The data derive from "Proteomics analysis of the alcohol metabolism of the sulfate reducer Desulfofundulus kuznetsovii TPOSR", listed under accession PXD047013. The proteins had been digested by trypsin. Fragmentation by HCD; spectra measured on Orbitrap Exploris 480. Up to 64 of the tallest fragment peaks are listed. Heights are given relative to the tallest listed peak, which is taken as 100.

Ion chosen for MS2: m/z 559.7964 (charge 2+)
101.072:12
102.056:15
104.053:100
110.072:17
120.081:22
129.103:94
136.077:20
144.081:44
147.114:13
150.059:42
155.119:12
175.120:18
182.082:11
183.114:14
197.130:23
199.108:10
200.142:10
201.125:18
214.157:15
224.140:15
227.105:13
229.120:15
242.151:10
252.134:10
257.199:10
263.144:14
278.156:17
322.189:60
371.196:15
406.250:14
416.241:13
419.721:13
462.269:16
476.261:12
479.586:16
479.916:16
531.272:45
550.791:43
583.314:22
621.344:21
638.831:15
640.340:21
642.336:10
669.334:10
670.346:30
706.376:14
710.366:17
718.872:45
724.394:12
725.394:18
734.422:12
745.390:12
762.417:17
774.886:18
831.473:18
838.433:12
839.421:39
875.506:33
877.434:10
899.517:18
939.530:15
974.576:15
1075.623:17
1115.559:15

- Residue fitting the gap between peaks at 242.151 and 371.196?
  The interval measures 129.045 and matches glutamate (E), residue mass 129.043.

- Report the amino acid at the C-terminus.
  It is methionine (M).

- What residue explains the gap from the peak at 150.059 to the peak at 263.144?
  The gap comes to 113.085. The residue that fits is leucine or isoleucine (L/I), residue mass 113.084.

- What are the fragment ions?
  y1	150.059
y2	263.144
y7	877.434
b2	242.151
b3	371.196
b2-H2O	224.140
b6-NH3	724.394
b7-H2O	838.433
b7-NH3	839.421
b7-H2O^2	419.721
b8-H2O^2	476.261
a1	101.072
a2	214.157
parent-H2O^2	550.791
immonium E	102.056
immonium M	104.053

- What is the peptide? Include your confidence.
  QLEEKLDLM - 0.95